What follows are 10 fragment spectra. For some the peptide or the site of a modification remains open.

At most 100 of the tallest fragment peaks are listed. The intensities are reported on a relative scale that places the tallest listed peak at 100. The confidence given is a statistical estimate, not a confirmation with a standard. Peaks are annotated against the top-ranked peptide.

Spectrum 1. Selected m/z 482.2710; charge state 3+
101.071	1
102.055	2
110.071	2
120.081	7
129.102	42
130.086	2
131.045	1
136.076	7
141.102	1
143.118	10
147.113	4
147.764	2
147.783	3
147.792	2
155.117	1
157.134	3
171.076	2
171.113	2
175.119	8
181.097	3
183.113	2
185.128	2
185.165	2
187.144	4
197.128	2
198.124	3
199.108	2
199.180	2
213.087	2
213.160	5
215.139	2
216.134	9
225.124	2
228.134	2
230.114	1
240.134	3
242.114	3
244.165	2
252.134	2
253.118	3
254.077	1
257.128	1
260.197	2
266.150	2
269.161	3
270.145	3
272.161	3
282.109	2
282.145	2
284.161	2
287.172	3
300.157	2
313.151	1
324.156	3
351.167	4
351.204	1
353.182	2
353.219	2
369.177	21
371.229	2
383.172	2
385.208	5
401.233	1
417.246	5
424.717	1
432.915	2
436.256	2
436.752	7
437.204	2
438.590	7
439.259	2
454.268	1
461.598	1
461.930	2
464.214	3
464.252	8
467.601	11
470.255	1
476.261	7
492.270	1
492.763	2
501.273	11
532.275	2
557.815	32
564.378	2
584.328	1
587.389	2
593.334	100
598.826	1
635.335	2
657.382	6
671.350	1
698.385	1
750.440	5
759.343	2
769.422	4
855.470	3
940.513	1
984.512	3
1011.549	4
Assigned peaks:
m/z 175.119: y1
m/z 417.246: y3
m/z 532.275: y4
m/z 401.233: y6^2+
m/z 436.752: y7^2+
m/z 501.273: y8^2+
m/z 557.815: y9^2+
m/z 593.334: y10^2+
m/z 657.382: y11^2+
m/z 438.590: y11^3+
m/z 671.350: y5-NH3
m/z 855.470: y7-NH3
m/z 984.512: y8-NH3
m/z 492.270: y8-H2O^2+
m/z 492.763: y8-NH3^2+
m/z 584.328: y10-H2O^2+
m/z 240.134: b2-H2O
m/z 102.055: a1
m/z 385.208: int(AIEA)
Rank 1: [Acetyl]-SKAIEALRDLER via the M+2 peak
Confidence: 0.99
Elemental formula: C61H107N19O21
Monoisotopic mass: 1441.7889 Da
Matched intensity: 42%
Backbone bonds with an ion: 9 of 11
Order not fixed by the main ion series: L7-R8, L10-E11

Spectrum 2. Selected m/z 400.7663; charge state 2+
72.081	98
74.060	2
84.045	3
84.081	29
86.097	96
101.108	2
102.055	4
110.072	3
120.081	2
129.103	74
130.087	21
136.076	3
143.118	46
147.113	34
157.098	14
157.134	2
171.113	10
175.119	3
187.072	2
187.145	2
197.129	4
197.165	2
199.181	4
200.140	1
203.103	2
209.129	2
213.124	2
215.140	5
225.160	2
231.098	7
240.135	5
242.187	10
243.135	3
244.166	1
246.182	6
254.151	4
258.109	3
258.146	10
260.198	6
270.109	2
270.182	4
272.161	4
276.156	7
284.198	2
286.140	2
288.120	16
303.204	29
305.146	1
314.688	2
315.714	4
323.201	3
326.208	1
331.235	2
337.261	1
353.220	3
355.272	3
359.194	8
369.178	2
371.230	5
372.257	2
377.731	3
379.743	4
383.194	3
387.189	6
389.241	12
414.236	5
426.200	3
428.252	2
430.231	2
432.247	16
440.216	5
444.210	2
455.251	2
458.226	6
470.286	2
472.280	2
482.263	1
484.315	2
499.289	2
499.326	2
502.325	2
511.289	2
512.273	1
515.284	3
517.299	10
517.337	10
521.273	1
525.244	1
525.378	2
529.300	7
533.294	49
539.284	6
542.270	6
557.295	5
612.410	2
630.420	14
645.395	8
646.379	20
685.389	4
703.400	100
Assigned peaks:
m/z 147.113: y1
m/z 260.198: y2
m/z 331.235: y3
m/z 242.187: b2
m/z 355.272: b3
m/z 129.103: y1-H2O
m/z 130.087: y1-NH3
m/z 428.252: y4-H2O
m/z 225.160: b2-NH3
m/z 337.261: b3-H2O
m/z 101.108: a1
m/z 84.081: imm(K-NH3)
m/z 86.097: imm(L/I)
Rank 1: KLLN[Deamidated]AIK
Confidence: 0.99
Elemental formula: C37H69N9O10
Monoisotopic mass: 799.5167 Da
Matched intensity: 29%
Backbone bonds with an ion: 5 of 6
Order not fixed by the main ion series: K1-L2

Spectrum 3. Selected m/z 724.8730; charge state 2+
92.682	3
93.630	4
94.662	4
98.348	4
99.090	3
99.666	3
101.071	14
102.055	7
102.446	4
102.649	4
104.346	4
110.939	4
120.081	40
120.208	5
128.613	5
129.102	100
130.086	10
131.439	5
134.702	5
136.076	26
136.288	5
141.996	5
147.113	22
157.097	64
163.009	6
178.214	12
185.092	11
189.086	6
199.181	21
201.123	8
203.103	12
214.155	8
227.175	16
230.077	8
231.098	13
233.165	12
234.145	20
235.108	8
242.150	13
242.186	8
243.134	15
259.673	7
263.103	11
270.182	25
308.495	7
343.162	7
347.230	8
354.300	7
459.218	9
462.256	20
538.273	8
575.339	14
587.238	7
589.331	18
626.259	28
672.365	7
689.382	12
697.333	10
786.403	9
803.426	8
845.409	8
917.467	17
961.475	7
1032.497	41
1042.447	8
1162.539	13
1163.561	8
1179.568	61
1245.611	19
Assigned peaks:
m/z 147.113: y1
m/z 234.145: y2
m/z 347.230: y3
m/z 462.256: y4
m/z 575.339: y5
m/z 689.382: y6
m/z 803.426: y7
m/z 917.467: y8
m/z 1032.497: y9
m/z 1179.568: y10
m/z 129.102: y1-H2O
m/z 130.086: y1-NH3
m/z 786.403: y7-NH3
m/z 1162.539: y10-NH3
m/z 343.162: int(NLD)
m/z 120.081: imm(F)
m/z 1163.561: y10-NH3 M+1
Rank 1: [Acetyl]-LIFDNNNLDLSK via the M+1 peak
Confidence: 0.90
Elemental formula: C64H102N16O22
Monoisotopic mass: 1446.7355 Da
Matched intensity: 43%
Backbone bonds with an ion: 10 of 11
Order not fixed by the main ion series: L1-I2

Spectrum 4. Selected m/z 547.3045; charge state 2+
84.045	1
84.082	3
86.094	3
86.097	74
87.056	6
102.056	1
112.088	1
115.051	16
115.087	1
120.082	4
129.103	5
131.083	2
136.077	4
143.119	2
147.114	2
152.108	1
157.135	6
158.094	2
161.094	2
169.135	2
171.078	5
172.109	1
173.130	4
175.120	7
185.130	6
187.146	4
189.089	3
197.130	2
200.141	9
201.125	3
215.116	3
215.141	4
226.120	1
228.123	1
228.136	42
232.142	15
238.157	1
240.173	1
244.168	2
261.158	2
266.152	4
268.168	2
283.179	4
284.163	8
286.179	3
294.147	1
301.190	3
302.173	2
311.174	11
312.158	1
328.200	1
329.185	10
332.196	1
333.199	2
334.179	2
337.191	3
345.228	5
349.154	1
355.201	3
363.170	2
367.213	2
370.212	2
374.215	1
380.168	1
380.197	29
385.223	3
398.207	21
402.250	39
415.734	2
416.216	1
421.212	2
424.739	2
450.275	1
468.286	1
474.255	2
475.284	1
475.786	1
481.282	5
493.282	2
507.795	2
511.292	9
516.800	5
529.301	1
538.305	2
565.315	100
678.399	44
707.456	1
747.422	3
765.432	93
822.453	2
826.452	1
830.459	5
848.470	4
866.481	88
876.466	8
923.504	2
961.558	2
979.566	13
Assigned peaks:
m/z 175.120: y1
m/z 232.142: y2
m/z 345.228: y3
m/z 402.250: y4
m/z 565.315: y5
m/z 678.399: y6
m/z 765.432: y7
m/z 866.481: y8
m/z 979.566: y9
m/z 158.094: y1-NH3
m/z 215.116: y2-NH3
m/z 328.200: y3-NH3
m/z 385.223: y4-NH3
m/z 747.422: y7-H2O
m/z 374.215: y7-H2O^2+
m/z 848.470: y8-H2O
m/z 424.739: y8-H2O^2+
m/z 961.558: y9-H2O
m/z 481.282: y9-H2O^2+
m/z 161.094: int(TS-CO)
m/z 171.078: int(TS-H2O)
m/z 173.130: int(SI-CO)
m/z 187.146: int(LT-CO)
m/z 189.089: int(TS)
m/z 197.130: int(LT-H2O)
m/z 201.125: int(SI)
m/z 215.141: int(LT)
m/z 228.136: int(GIG)
m/z 284.163: int(LTS-H2O)
m/z 302.173: int(LTS)
m/z 334.179: int(IYG)
m/z 421.212: int(SIYG)
m/z 86.097: imm(L/I)
m/z 112.088: imm(R-NH3)
m/z 136.077: imm(Y)
Rank 1: [Acetyl]-ALTSIYGIGR via the M+1 peak
Confidence: 0.90
Elemental formula: C49H81N13O15
Monoisotopic mass: 1091.5975 Da
Matched intensity: 71%
Backbone bonds with an ion: 9 of 9
Order not fixed by the main ion series: none

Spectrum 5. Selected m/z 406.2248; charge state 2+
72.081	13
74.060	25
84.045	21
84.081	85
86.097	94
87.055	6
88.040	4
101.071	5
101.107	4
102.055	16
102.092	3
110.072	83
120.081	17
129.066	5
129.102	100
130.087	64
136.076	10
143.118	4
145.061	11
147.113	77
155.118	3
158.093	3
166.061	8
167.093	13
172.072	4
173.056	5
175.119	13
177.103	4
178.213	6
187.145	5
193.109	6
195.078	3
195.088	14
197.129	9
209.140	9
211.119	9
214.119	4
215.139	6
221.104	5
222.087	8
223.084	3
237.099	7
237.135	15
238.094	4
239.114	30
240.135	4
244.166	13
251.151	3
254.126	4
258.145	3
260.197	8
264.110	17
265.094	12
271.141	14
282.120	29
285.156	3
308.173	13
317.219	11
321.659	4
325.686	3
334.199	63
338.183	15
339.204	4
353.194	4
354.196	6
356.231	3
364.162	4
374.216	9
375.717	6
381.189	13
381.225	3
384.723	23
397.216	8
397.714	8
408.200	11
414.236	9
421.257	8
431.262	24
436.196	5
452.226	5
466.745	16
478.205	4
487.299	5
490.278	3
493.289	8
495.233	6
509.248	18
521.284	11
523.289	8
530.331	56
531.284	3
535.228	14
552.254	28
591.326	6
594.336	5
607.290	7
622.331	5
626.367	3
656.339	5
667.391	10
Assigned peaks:
m/z 147.113: y1
m/z 260.197: y2
m/z 317.219: y3
m/z 431.262: y4
m/z 530.331: y5
m/z 667.391: y6
m/z 334.199: y6^2+
m/z 129.102: y1-H2O
m/z 130.087: y1-NH3
m/z 414.236: y4-NH3
m/z 325.686: y6-NH3^2+
m/z 397.216: parent-NH3^2+
m/z 271.141: int(VNG)
m/z 285.156: int(NGL)
m/z 408.200: int(HVNG)
m/z 72.081: imm(V)
m/z 74.060: imm(T)
m/z 84.081: imm(K-NH3)
m/z 86.097: imm(L/I)
m/z 87.055: imm(N)
m/z 101.107: imm(K)
m/z 110.072: imm(H)
m/z 397.714: parent-NH3^2+ M+1
Rank 1: [Acetyl]-THVNGLK via the M+1 peak
Confidence: 0.90
Elemental formula: C35H59N11O11
Monoisotopic mass: 809.4396 Da
Matched intensity: 54%
Backbone bonds with an ion: 6 of 6
Order not fixed by the main ion series: none

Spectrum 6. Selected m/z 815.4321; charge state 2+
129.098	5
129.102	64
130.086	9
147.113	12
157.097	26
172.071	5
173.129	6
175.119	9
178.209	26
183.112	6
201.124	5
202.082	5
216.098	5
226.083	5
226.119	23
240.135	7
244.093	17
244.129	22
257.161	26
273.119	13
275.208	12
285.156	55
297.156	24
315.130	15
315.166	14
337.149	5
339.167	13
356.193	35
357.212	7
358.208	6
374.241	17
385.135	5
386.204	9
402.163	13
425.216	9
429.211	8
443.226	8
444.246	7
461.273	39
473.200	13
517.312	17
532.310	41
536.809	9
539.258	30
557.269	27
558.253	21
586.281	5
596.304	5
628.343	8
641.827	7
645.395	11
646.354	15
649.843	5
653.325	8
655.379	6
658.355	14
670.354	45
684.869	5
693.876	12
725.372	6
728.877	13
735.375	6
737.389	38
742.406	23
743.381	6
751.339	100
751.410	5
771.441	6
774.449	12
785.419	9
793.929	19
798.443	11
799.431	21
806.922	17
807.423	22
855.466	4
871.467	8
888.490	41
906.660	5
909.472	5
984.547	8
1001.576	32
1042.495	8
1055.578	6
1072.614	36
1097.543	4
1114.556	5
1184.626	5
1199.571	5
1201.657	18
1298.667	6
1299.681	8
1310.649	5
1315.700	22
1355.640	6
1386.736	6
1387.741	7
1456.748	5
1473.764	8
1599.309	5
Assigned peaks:
m/z 147.113: y1
m/z 275.208: y2
m/z 517.312: y4
m/z 646.354: y5
m/z 774.449: y6
m/z 888.490: y7
m/z 1001.576: y8
m/z 1072.614: y9
m/z 536.809: y9^2+
m/z 1201.657: y10
m/z 1315.700: y11
m/z 658.355: y11^2+
m/z 1386.736: y12
m/z 693.876: y12^2+
m/z 1473.764: y13
m/z 737.389: y13^2+
m/z 129.102: y1-H2O
m/z 130.086: y1-NH3
m/z 628.343: y5-H2O
m/z 871.467: y7-NH3
m/z 984.547: y8-NH3
m/z 1055.578: y9-NH3
m/z 1184.626: y10-NH3
m/z 1298.667: y11-NH3
m/z 649.843: y11-NH3^2+
m/z 684.869: y12-H2O^2+
m/z 1456.748: y13-NH3
m/z 728.877: y13-NH3^2+
m/z 273.119: int(SAN)
m/z 315.130: int(ANE)
m/z 402.163: int(SANE)
m/z 1299.681: y11-NH3 M+1
m/z 1387.741: y12 M+1
Rank 1: [Acetyl]-ISANEAINKENQKK via the M+1 peak
Confidence: 0.90
Elemental formula: C68H117N21O25
Monoisotopic mass: 1627.8529 Da
Matched intensity: 34%
Backbone bonds with an ion: 12 of 13
Order not fixed by the main ion series: N11-Q12

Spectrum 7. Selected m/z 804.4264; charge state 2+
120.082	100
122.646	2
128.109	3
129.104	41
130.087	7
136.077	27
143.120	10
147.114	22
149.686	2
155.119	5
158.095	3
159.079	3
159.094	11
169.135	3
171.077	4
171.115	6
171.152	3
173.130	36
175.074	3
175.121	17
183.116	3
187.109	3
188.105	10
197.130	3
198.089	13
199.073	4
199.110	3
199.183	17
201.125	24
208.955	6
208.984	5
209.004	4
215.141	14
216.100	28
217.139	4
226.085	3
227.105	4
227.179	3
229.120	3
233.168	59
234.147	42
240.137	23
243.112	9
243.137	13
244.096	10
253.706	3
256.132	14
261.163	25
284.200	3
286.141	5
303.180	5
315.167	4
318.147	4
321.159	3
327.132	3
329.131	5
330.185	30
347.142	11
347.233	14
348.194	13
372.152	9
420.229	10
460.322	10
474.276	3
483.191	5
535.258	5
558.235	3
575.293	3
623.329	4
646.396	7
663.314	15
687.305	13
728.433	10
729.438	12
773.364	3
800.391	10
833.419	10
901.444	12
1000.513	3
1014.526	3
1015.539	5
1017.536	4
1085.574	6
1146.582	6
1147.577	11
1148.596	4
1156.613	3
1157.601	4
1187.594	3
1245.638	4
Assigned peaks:
m/z 147.114: y1
m/z 234.147: y2
m/z 347.233: y3
m/z 460.322: y4
m/z 646.396: y5
m/z 1017.536: y8
m/z 1146.582: y9
m/z 261.163: b2
m/z 348.194: b3
m/z 1147.577: b9
m/z 129.104: y1-H2O
m/z 130.087: y1-NH3
m/z 1000.513: y8-NH3
m/z 330.185: b3-H2O
m/z 233.168: a2
m/z 372.152: int(ENQ)
m/z 558.235: int(NQEW)
m/z 120.082: imm(F)
m/z 159.094: imm(W)
m/z 1148.596: b9 M+1
Rank 1: FLSIENQEWLISK via the M+1 peak
Confidence: 0.65
Also possible: FLSIEN[Deamidated]QEWLISK, 0.20; FLSIENQ[Deamidated]EWLISK, 0.05

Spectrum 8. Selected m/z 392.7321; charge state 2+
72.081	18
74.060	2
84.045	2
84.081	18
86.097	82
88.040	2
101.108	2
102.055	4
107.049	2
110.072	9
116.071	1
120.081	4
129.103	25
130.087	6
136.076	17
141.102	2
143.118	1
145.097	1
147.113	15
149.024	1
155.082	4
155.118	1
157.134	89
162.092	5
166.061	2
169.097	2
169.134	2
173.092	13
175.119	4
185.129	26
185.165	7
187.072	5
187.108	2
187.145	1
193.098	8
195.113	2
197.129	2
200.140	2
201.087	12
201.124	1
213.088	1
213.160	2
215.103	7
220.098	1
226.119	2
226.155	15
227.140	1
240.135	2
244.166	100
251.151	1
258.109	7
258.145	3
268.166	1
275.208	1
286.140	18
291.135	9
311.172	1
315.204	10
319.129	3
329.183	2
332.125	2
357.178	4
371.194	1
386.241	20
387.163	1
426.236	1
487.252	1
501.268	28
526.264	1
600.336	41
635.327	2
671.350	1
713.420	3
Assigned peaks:
m/z 147.113: y1
m/z 244.166: y2
m/z 315.204: y3
m/z 501.268: y5
m/z 129.103: y1-H2O
m/z 130.087: y1-NH3
m/z 226.155: y2-H2O
m/z 227.140: y2-NH3
m/z 311.172: b6-NH3^2+
m/z 143.118: a1
m/z 258.109: int(ADA)
m/z 371.194: int(IADA)
m/z 84.081: imm(K-NH3)
m/z 86.097: imm(L/I)
m/z 88.040: imm(D)
m/z 101.108: imm(K)
Rank 1: [Acetyl]-KIADAPK
Confidence: 0.95
Elemental formula: C35H61N9O11
Monoisotopic mass: 783.4491 Da
Matched intensity: 45%
Backbone bonds with an ion: 4 of 6
Order not fixed by the main ion series: K1-I2, A3-D4

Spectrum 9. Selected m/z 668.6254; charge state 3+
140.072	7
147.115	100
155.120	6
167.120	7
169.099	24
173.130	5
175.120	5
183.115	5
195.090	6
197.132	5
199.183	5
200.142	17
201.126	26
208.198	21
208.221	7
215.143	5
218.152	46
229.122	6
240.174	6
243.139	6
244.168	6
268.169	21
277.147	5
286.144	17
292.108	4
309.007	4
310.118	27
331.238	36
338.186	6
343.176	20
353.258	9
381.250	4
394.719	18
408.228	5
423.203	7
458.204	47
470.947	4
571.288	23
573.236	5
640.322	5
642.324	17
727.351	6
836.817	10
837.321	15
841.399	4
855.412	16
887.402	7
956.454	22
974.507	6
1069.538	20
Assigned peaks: -
Rank 1: unidentified

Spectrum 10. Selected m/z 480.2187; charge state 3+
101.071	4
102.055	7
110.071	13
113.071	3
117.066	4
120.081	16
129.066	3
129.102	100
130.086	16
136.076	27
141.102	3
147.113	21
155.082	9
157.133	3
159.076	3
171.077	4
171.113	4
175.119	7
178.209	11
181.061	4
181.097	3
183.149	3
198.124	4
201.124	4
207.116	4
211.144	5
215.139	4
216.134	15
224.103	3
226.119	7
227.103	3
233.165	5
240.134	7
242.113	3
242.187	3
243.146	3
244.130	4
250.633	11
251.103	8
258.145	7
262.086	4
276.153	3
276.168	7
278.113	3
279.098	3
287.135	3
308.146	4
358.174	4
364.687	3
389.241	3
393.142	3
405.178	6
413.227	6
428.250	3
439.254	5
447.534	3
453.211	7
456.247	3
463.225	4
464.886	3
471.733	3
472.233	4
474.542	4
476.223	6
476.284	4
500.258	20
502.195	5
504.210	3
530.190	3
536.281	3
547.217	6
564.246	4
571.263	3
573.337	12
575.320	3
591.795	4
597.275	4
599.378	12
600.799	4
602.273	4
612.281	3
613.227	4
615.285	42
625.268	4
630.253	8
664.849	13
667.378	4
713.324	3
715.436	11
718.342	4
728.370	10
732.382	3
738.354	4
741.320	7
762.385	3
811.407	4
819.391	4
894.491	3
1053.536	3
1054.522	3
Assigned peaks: -
Rank 1: unassigned

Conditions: The sample comes from Borreliella burgdorferi.